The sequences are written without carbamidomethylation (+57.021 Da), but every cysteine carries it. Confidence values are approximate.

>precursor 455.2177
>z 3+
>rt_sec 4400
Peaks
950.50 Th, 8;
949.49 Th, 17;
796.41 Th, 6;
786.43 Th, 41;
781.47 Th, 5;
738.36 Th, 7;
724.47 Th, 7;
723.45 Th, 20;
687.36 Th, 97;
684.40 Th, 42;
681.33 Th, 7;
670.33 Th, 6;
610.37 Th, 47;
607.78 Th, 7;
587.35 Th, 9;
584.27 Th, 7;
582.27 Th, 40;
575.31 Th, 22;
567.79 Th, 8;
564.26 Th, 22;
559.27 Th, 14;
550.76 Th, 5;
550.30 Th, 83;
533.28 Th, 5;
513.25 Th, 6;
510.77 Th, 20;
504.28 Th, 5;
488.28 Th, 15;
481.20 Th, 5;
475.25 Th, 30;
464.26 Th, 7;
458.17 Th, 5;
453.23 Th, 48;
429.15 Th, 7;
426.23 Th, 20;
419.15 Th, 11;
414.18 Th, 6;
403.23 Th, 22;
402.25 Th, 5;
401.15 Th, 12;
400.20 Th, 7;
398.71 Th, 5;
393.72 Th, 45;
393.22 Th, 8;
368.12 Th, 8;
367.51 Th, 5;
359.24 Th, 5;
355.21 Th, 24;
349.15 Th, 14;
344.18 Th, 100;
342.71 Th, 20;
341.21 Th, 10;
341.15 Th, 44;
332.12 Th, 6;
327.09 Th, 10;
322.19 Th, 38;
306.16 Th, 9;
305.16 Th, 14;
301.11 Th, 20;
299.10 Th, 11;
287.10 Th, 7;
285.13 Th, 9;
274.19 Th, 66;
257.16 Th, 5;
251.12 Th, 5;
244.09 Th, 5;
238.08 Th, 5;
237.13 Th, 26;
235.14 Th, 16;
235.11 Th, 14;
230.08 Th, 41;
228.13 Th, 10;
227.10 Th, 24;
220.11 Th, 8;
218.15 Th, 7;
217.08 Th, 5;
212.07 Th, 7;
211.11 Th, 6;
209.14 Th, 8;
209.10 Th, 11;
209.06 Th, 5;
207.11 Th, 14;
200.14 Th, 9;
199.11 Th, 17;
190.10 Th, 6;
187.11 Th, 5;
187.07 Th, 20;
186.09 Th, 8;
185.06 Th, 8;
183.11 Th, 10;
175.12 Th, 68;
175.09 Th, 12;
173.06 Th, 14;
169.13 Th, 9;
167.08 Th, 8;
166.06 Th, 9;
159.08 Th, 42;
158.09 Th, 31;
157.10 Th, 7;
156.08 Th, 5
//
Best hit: GGDNAYVHFEVR
ID confidence: 99%
Also possible: none close
Modified residues: none | Monoisotopic mass: 1362.6317 Da | Share of listed intensity explained: 49% | Bonds covered: 9 of 11 | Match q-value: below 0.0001 | Species: Ruegeria pomeroyi | Residues the ladder does not order: G1-D3
Assignments:
175.12 y1
274.19 y2
403.23 y3
550.30 y4
687.36 y5
344.18 y5²⁺
786.43 y6
393.72 y6²⁺
949.49 y7
475.25 y7²⁺
510.77 y8²⁺
567.79 y9²⁺
230.08 b3
158.09 y1-NH3
257.16 y2-NH3
670.33 y5-NH3
559.27 y9-NH3²⁺
212.07 b3-H2O
327.09 b4-NH3
173.06 int GD
186.09 int NA
207.11 int AY-CO
209.14 int VH-CO
235.11 int AY
237.13 int VH
285.13 int HF
287.10 int GDN
301.11 int DNA
349.15 int NAY
400.20 int YVH
414.18 int HFE
513.25 int VHFE

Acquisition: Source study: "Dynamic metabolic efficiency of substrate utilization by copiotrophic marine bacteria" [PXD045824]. Species in the dataset: Alteromonas macleodii and Ruegeria pomeroyi DSS-3. Experimental condition: strain: DSS-3; material: cells; medium: acetate. The peptides come from proteins digested with trypsin. MS/MS acquired on Orbitrap Fusion.